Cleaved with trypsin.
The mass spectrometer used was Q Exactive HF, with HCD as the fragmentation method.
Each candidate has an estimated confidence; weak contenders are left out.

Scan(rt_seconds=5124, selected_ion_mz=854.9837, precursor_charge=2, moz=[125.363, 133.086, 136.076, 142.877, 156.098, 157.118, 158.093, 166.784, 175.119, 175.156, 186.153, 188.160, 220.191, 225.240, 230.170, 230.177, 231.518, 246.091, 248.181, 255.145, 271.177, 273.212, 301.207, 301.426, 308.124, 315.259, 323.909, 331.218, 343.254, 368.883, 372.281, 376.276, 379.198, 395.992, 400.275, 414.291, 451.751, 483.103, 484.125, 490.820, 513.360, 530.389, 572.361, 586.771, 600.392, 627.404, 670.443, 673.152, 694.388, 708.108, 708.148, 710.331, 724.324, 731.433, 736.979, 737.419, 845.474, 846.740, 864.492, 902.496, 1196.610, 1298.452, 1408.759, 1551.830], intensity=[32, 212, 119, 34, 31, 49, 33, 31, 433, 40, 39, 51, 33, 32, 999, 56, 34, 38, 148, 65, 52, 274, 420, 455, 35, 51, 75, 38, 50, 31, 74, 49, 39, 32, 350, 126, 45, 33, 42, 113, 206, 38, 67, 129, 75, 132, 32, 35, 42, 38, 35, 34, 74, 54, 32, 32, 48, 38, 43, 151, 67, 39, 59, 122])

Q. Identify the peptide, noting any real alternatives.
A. {"[TMT6plex]-AVLSMNGLSYGVIR": "99%"}

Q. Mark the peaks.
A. 230.170 [cleaved tag] | 175.119 [y(1)] | 301.207 [b(1)] | 400.275 [b(2)] | 273.212 [a(1)] | 513.360 [b(3)] | 902.496 [b(7)] | 136.076 [imm(Y)] | 600.392 [b(4)] | 372.281 [a(2)] | 1196.610 [y(11)] | 1408.759 [y(13)] | 731.433 [b(5)] | 271.177 [y(2)-NH3] | 845.474 [b(6)] | 864.492 [y(8)] | 694.388 [y(6)] | 308.124 [int. SYG] | 158.093 [y(1)-NH3]

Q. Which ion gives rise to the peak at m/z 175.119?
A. The ion at m/z 175.119 is y(1), corresponding to the last residue (R), charge 1+.

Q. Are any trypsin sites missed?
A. Missed sites: 0.

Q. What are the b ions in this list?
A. b1, b2, b3, b4, b5, b6 and b7.

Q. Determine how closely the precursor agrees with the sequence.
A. The calculated m/z is 854.9845, so the error is -0.9 ppm.